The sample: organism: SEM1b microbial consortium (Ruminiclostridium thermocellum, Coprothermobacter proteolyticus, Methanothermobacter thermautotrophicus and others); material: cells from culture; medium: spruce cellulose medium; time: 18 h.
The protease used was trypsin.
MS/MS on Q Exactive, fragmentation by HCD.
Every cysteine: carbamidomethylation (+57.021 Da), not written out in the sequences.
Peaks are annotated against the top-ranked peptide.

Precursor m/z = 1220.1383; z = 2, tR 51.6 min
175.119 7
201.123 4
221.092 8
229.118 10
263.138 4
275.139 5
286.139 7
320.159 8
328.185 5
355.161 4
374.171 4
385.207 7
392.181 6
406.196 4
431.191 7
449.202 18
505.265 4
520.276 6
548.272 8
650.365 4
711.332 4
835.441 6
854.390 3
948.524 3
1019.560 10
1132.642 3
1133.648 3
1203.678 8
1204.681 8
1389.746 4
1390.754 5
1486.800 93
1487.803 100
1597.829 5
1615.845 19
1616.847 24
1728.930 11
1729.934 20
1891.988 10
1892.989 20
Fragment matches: y1 +R = 175.119; y6 = 650.365; y8 +NA = 835.441; y9 +L = 948.524; y10 +A = 1019.560; y11 +I = 1132.642; y12 +A = 1203.678; y14 +GE = 1389.746; y15 +P = 1486.800; y16 +E = 1615.845; y17 +L = 1728.930; y18 +Y = 1891.988; b2 +YG = 221.092; b3 +V = 320.159; b4 +E = 449.202; b5 +V = 548.272; b6 +Y = 711.332; y16-18 = 1597.829; b4-18 = 431.191; a5 = 520.276; VE-28 internal = 201.123; VE internal = 229.118; VY internal = 263.138; GVE internal = 286.139; VEV internal = 328.185; PGEA internal = 355.161; EVY-18 internal = 374.171; GVEV internal = 385.207; EVY internal = 392.181; YLE internal = 406.196; EVYL internal = 505.265; y11 isotope = 1133.648; y12 isotope = 1204.681; y14 isotope = 1390.754; y15 isotope = 1487.803; y16 isotope = 1616.847; y17 isotope = 1729.934; y18 isotope = 1892.989
Suggested sequence: YGVEVYLEPGEAIALNAGYLAAR - strong, 90%
Modifications: none; Chemical formula: C112H171N27O34; Calculated mass: 2438.2482 Da; Precursor error: +5.7 ppm; Matched intensity: 98%; Backbone bonds with an ion: 15 of 22; Source protein: Carboxynorspermidine decarboxylase (Cst_c17960, L7VQV9); Position in protein: 245-267; Species: Thermoclostridium stercorarium